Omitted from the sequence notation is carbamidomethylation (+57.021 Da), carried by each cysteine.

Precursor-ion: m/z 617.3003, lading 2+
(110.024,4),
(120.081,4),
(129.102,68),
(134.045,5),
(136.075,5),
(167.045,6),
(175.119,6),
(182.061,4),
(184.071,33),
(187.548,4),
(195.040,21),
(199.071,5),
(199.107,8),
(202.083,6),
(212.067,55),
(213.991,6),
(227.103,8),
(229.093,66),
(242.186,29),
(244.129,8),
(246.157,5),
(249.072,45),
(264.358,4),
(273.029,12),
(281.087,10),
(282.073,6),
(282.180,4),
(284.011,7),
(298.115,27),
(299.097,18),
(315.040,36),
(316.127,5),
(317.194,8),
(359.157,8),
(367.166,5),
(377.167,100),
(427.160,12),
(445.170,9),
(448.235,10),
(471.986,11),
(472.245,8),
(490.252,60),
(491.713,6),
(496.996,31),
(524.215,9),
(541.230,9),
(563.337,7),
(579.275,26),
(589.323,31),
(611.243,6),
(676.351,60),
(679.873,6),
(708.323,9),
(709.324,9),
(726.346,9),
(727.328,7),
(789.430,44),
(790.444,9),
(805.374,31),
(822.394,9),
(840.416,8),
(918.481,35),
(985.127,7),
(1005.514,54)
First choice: NNSELSVLKDD
Estimated confidence: very high, 99%
Calculated monoisotopic mass: 1232.5885 Da
Share of listed intensity explained: 64%
Source protein: Epidermal growth factor receptor kinase substrate 8 (EPS8, Q12929)
Location: 546-556
Organism: Homo sapiens
Precursor neutral mass: 1232.586 Da
Residues the ladder does not order: none
What each peak is:
y3 377.17
b2 229.09
y4 490.25
y6 676.35
b2-NH3 212.07
y9 1005.51
y2 249.07
y7 789.43
y8 918.48
internal-NS-H2O 184.07
y5 589.32
internal-LK 242.19
b3-H2O 298.12
b3-NH3 299.10
b4-H2O 427.16
b5-NH3 541.23
b7-H2O 726.35
b4 445.17
internal-KD 244.13
b8-NH3 840.42
y4-H2O 472.25
y3-H2O 359.16
b7-NH3 727.33
internal-NS 202.08
b3 316.13
y1 134.05

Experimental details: The material is from Homo sapiens. The fragments were produced by HCD.